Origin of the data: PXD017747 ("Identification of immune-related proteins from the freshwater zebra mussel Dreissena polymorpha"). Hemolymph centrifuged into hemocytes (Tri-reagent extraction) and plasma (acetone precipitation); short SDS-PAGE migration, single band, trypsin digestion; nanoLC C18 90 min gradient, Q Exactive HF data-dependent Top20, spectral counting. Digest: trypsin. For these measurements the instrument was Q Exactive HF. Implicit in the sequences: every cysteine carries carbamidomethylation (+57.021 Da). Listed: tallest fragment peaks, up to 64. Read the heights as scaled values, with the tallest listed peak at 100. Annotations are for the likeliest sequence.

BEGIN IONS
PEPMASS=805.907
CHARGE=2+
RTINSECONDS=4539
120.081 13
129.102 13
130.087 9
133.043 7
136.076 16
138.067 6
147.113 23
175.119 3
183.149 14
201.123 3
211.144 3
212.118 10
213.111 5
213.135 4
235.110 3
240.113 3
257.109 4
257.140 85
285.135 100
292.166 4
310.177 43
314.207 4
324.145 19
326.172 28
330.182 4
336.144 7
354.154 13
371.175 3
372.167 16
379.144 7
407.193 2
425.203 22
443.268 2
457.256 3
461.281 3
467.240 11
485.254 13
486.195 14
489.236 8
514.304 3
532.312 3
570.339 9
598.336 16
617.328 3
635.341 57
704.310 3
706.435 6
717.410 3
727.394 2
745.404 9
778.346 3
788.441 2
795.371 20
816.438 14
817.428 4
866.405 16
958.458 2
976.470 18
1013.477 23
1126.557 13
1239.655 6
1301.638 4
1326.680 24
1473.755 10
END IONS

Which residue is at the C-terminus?
Lysine (K).

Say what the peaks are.
F immonium (120.08); y1-H2O (129.10); y1-NH3 (130.09); C(cam) immonium (133.04); Y immonium (136.08); y1 (147.11); internal-PI-CO (183.15); internal-SL (201.12); internal-PI (211.14); a2 (257.14); b2 (285.14); y2-H2O (292.17); y2 (310.18); internal-SLL (314.21); internal-PID (326.17); b3-H2O (354.15); internal-CPI (371.18); b3 (372.17); internal-FAC (379.14); y3-H2O (407.19); y3 (425.20); a4 (457.26); b4-H2O (467.24); b4 (485.25); internal-PIDY (489.24); a5 (570.34); b5 (598.34); y5-H2O (617.33); y5 (635.34); a6 (717.41); b6-H2O (727.39); b6 (745.40); y6-NH3 (778.35); a7 (788.44); y6 (795.37); b7 (816.44); y7 (866.41); b8-H2O (958.46); b8 (976.47); y8 (1013.48); y9 (1126.56); y10 (1239.66); b11 (1301.64); y11 (1326.68); y12 (1473.76)

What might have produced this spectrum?
HFSLLFACPIDYK (confidence 99%)